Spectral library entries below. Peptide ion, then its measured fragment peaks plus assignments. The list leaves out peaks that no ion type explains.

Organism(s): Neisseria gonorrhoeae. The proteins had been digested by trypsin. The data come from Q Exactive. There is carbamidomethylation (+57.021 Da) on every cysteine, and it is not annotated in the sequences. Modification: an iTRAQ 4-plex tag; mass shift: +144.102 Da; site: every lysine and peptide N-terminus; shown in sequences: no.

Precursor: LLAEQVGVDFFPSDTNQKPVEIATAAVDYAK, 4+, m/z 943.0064
120.081 : 61 (F immonium), 136.076 : 22 (Y immonium), 145.109 : 24 (whole tag), 258.194 : 15 (b(1)), 272.124 : 9 (internal GVD), 291.215 : 74 (y(1)),
362.252 : 36 (y(2)), 371.277 : 16 (b(2)), 442.315 : 21 (b(3)), 525.316 : 59 (y(3)), 571.360 : 39 (b(4)), 640.342 : 48 (y(4)),
699.416 : 99 (b(5)), 739.411 : 46 (y(5)), 798.485 : 77 (b(6)), 810.448 : 42 (y(6)), 855.508 : 67 (b(7)), 954.575 : 37 (b(8)),
982.535 : 26 (y(8)), 1053.565 : 13 (y(9)), 1069.604 : 100 (b(9)), 1216.681 : 32 (b(10)), 1363.745 : 18 (b(11)), 1491.822 : 11 (y(13)),
2406.284 : 52 (y(20))
Confidence in the match: very strong

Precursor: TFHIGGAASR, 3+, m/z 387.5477
110.072 : 87 (H immonium), 112.088 : 4 (R-17 immonium), 120.081 : 23 (F immonium), 145.108 : 27 (whole tag), 158.092 : 22 (y(1)-17), 175.119 : 36 (y(1)),
186.087 : 22 (internal GGA), 218.162 : 19 (a(1)), 245.124 : 27 (y(2)-17), 246.157 : 34 (b(1)), 262.151 : 8 (y(2)), 265.646 : 6 (b(3)^2),
316.161 : 11 (y(3)-17), 333.188 : 7 (y(3)), 365.231 : 9 (a(2)), 393.225 : 23 (b(2)), 404.228 : 3 (y(4)), 461.243 : 15 (y(5)),
500.257 : 8 (y(6)-18), 502.291 : 62 (a(3)), 518.268 : 100 (y(6)), 530.283 : 16 (b(3)), 631.349 : 12 (y(7))
Confidence in the match: very strong

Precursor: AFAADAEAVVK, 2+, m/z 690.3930
120.081 : 5 (F immonium), 145.109 : 33 (whole tag), 187.072 : 7 (internal AD), 188.152 : 30 (a(1)), 201.087 : 7 (internal AE), 216.147 : 42 (b(1)),
258.108 : 7 (internal AAD), 272.125 : 10 (internal AEA), 291.215 : 98 (y(1)), 316.114 : 6 (internal DAE), 335.221 : 10 (a(2)), 363.215 : 36 (b(2)),
387.152 : 13 (internal ADAE), 390.284 : 78 (y(2)), 406.258 : 13 (a(3)), 429.245 : 5 (y(7)-18^2), 434.253 : 66 (b(3)), 472.327 : 9 (y(3)-17),
489.353 : 26 (y(3)), 505.290 : 27 (b(4)), 560.390 : 37 (y(4)), 620.317 : 74 (b(5)), 760.469 : 38 (y(6)), 792.399 : 5 (a(7)),
820.396 : 41 (b(7)), 875.498 : 27 (y(7)), 891.435 : 40 (b(8)), 946.536 : 34 (y(8)), 990.505 : 14 (b(9)), 1017.572 : 25 (y(9)),
1164.638 : 21 (y(10)), 1379.775 : 100 (precursor)
Confidence in the match: very strong